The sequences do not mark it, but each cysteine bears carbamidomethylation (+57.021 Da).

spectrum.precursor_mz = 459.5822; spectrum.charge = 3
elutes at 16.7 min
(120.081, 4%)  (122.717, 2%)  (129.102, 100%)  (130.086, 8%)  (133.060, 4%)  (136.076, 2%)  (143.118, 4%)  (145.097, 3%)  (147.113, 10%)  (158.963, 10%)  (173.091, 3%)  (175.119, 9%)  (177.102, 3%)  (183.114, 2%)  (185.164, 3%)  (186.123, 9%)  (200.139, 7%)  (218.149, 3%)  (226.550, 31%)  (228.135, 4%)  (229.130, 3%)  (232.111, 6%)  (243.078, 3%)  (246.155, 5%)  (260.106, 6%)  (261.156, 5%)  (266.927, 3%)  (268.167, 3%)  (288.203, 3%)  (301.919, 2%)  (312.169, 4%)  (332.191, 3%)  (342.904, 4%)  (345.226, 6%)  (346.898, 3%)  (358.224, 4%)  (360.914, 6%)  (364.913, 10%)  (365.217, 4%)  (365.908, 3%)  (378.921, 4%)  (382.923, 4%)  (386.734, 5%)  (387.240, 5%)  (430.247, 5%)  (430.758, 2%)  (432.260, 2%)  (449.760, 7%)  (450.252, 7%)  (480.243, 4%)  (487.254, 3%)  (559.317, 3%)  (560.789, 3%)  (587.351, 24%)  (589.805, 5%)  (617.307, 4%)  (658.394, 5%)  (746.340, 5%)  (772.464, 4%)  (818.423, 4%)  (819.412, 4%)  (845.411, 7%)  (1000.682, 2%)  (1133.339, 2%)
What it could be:
1. AKGFKVEHDFAK | near certain, 99%
Molecular formula: C64H97N17O17
Precursor error: -0.0 ppm
Intensity explained: 40%
Backbone bonds with an ion: 10 of 11
Stretches of unproven order: A1-K2
Interpreted peaks:
(120.081, 4%) [b3-H2O^2+]  (122.717, 2%) [none]  (129.102, 100%) [y1-H2O]  (130.086, 8%) [y1-NH3]  (133.060, 4%) [none]  (136.076, 2%) [none]  (143.118, 4%) [none]  (145.097, 3%) [none]  (147.113, 10%) [y1]  (158.963, 10%) [none]  (173.091, 3%) [none]  (175.119, 9%) [none]  (177.102, 3%) [none]  (183.114, 2%) [y3^2+]  (185.164, 3%) [none]  (186.123, 9%) [none]  (200.139, 7%) [b2]  (218.149, 3%) [y2]  (226.550, 31%) [none]  (228.135, 4%) [none]  (229.130, 3%) [none]  (232.111, 6%) [y4-NH3^2+]  (243.078, 3%) [none]  (246.155, 5%) [none]  (260.106, 6%) [none]  (261.156, 5%) [none]  (266.927, 3%) [none]  (268.167, 3%) [none]  (288.203, 3%) [none]  (301.919, 2%) [none]  (312.169, 4%) [none]  (332.191, 3%) [none]  (342.904, 4%) [none]  (345.226, 6%) [none]  (346.898, 3%) [none]  (358.224, 4%) [none]  (360.914, 6%) [none]  (364.913, 10%) [none]  (365.217, 4%) [y3]  (365.908, 3%) [none]  (378.921, 4%) [none]  (382.923, 4%) [none]  (386.734, 5%) [none]  (387.240, 5%) [none]  (430.247, 5%) [none]  (430.758, 2%) [none]  (432.260, 2%) [none]  (449.760, 7%) [none]  (450.252, 7%) [none]  (480.243, 4%) [y4]  (487.254, 3%) [y8^2+]  (559.317, 3%) [none]  (560.789, 3%) [y9^2+]  (587.351, 24%) [none]  (589.805, 5%) [none]  (617.307, 4%) [y5]  (658.394, 5%) [none]  (746.340, 5%) [y6]  (772.464, 4%) [none]  (818.423, 4%) [none]  (819.412, 4%) [none]  (845.411, 7%) [y7]  (1000.682, 2%) [none]  (1133.339, 2%) [none]

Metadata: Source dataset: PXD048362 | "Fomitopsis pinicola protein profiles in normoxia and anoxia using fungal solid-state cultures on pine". Sample from Fomitopsis pinicola. Proteolysis: trypsin. Tandem mass spectra were obtained on Orbitrap Exploris 480.